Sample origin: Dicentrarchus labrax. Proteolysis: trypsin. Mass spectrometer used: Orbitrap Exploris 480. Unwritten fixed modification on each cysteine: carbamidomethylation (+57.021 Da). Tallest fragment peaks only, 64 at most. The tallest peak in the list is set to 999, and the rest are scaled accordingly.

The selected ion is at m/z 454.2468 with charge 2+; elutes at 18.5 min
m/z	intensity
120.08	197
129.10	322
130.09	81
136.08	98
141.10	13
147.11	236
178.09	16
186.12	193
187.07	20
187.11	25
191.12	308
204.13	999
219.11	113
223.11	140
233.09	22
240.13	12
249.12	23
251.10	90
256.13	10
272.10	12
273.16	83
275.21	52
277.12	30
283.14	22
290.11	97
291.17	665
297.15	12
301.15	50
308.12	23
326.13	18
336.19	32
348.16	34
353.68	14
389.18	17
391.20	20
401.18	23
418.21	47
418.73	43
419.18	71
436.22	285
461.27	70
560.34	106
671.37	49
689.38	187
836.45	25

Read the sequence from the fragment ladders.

The precursor at m/z 454.2468, charge 2+, has a neutral mass of 906.479 Da.

The y-ion series, read from the C-terminus, with a start of 19.018 (water plus a proton):
y1 147.11: +128.09 = K
y2 275.21: +128.10 = K
y ion 461.27: +186.06 = maybe W, or A + D, or E + G; order not shown
y ion 560.34: +99.07 = V
y ion 689.38: +129.04 = E
y ion 836.45: +147.07 = F
Beyond the last y ion, up to the whole peptide (MH+): 71.04 = A

b ladder as read from the N-terminus, with a proton (1.007) as the base:
b2 219.11: +218.10 = maybe A + F; order not shown
b3 348.16: +129.05 = E

These steps get as far as AFEV{186.06}KK, leaving the gaps open.

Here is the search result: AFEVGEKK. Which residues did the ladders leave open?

- GE: calculated 186.064, observed 186.06
The peptide's calculated mass is 906.481 Da.

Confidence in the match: 0.99
Annotated peaks:
m/z 120.08: F immonium
m/z 129.10: y1-H2O
m/z 130.09: y1-NH3
m/z 147.11: y1
m/z 191.12: a2
m/z 219.11: b2
m/z 275.21: y2
m/z 336.19: y6-H2O²⁺
m/z 348.16: b3
m/z 418.73: y7²⁺
m/z 461.27: y4
m/z 560.34: y5
m/z 671.37: y6-H2O
m/z 689.38: y6
m/z 836.45: y7